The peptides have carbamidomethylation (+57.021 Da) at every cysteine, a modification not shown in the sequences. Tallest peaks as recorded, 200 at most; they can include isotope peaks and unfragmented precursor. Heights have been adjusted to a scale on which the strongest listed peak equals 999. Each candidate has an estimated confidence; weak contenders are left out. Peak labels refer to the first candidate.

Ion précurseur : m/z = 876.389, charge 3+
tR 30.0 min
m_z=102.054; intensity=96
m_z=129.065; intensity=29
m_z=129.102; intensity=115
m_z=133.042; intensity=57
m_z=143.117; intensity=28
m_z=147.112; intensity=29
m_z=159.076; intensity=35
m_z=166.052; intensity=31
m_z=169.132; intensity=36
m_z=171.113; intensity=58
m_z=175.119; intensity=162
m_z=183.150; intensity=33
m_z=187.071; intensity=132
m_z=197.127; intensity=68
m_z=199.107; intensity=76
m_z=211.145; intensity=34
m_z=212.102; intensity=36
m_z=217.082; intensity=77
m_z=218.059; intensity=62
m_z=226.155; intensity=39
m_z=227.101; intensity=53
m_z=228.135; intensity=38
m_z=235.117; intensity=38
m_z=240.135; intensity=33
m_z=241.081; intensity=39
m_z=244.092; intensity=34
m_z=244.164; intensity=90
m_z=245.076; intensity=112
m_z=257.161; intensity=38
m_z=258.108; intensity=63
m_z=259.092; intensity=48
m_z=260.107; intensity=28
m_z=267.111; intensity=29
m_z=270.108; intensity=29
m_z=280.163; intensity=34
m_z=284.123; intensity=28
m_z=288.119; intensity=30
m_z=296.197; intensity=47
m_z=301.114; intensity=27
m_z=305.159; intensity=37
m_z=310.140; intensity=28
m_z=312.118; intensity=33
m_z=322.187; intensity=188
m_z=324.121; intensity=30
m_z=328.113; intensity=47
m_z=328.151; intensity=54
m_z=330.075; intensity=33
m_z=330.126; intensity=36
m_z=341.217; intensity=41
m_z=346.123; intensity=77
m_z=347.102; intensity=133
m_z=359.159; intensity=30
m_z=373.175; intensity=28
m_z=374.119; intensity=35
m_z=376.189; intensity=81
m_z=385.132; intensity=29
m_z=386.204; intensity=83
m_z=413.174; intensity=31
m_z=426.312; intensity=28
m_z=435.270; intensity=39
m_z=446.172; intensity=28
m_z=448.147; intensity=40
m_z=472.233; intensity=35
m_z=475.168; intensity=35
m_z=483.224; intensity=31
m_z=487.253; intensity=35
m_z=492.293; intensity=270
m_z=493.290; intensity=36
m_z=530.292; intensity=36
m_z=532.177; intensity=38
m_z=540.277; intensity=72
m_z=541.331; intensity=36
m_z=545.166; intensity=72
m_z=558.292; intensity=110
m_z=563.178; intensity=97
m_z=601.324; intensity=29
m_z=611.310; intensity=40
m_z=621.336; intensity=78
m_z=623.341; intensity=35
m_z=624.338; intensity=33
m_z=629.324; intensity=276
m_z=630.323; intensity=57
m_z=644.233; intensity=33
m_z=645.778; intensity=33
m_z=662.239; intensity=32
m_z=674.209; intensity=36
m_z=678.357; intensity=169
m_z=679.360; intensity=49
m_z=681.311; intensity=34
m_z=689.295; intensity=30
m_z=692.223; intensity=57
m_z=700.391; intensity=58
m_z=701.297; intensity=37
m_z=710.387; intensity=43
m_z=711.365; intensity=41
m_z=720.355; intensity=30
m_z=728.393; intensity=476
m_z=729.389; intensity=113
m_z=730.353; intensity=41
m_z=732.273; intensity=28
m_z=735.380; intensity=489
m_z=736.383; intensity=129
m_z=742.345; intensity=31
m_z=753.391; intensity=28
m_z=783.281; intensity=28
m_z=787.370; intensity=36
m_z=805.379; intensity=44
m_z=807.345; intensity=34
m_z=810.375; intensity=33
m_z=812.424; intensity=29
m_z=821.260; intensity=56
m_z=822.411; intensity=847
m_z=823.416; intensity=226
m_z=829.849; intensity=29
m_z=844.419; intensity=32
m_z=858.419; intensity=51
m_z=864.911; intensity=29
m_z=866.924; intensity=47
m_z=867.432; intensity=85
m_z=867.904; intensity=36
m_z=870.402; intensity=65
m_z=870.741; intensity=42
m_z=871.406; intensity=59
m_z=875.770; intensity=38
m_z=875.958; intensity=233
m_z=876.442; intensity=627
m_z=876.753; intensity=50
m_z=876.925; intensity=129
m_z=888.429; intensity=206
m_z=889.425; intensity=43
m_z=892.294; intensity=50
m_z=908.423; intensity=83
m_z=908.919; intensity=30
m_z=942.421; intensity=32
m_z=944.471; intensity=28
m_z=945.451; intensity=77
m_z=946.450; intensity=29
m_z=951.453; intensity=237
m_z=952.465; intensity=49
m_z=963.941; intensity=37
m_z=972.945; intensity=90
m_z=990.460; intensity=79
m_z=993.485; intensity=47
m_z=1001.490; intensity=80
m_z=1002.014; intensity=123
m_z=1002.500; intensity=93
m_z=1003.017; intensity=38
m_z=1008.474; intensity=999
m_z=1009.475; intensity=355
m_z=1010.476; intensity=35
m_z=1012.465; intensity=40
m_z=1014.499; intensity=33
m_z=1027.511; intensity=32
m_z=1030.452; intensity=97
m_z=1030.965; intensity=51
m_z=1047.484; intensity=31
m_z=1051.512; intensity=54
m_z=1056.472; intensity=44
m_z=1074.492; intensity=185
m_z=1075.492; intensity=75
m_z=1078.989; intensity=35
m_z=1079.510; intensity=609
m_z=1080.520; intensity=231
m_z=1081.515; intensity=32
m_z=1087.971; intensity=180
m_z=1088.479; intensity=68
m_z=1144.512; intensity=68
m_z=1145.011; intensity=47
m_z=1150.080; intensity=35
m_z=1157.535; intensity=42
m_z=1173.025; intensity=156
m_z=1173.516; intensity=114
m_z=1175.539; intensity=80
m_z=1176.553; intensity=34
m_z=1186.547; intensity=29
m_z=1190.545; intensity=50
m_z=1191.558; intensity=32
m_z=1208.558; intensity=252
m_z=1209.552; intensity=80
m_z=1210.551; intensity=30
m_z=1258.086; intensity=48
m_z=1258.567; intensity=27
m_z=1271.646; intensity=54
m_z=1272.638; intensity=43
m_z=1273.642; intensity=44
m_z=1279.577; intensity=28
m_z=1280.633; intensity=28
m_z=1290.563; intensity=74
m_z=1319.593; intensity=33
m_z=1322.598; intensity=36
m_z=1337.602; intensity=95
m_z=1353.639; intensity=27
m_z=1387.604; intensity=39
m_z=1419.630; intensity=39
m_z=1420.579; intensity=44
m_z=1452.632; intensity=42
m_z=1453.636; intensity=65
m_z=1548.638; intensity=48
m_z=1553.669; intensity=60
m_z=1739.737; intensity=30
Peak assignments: immonium E 102.05, int AG 129.07, immonium C(cam) 133.04, int AV-28 143.12, int GE-28 159.08, int AV 171.11, y1 175.12, int GE 187.07, int TD 217.08, int CG 218.06, b2-17 240.14, int EE-18 241.08, int GGE 244.09, int DE 245.08, b2 257.16, int QE 258.11, int EE 259.09, int VC 260.11, int GET-18 270.11, int GET 288.12, int GGEG 301.11, y2-17 305.16, y2 322.19, int ETD-18 328.11, int ETD 346.12, int CGE 347.10, int QET 359.16, int ETAA 373.18, int DEE 374.12, b3 386.20, y3 435.27, int VCGE 446.17, int CGET 448.15, int ETDE 475.17, b4 487.25, y4 492.29, a5 530.29, b5-18 540.28, b5 558.29, b6-18 611.31, y5 621.34, b6 629.32, b6+i 630.32, b12(2+) 645.78, y6 678.36, y6+i 679.36, b13-18(2+) 701.30, b7-18 710.39, b7-17 711.37, b7 728.39, y7 735.38, y7+i 736.38, y8-17 805.38, y8 822.41, y8+i 823.42, b16-18(2+) 829.85, b8 888.43, b8+i 889.43, b9 945.45, b9+i 946.45, y9 951.45, y10-18 990.46, y10 1008.47, y10+i 1009.48, y10+2i 1010.48, b10-18 1056.47, b10 1074.49, b10+i 1075.49, y11 1079.51, y11+i 1080.52, y11+2i 1081.52, b11-18 1157.54, b11 1175.54, y12-18 1190.55, y12-18+i 1191.56, y12 1208.56, y12+i 1209.55, y12+2i 1210.55, b12 1290.56, y13-18 1319.59, y13 1337.60, y14 1452.63, y14+i 1453.64, b14 1548.64, y15 1553.67, y17 1739.74
Suggested sequence: KQETAAVCGETDEEAGESGGEGIFR
Est. probability: 99%
PTMs: only the fixed ones
Chemical formula: C106H167N31O45S
Explained intensity: 61%
Bond coverage: 23 of 24
Order not shown by the fragments: K1-Q2
Looks chimeric with: TPEPVVPTAPEPHPTTSTDQPVTPK (3+), giving y1 147.11, b2 199.11, y2 244.16, b3 328.15, y5 541.33, b6 623.34, y12 1271.65

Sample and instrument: Recorded for this sample: run type: standard. Fragmentation: HCD. No biological sample was used; the peptides were synthesised.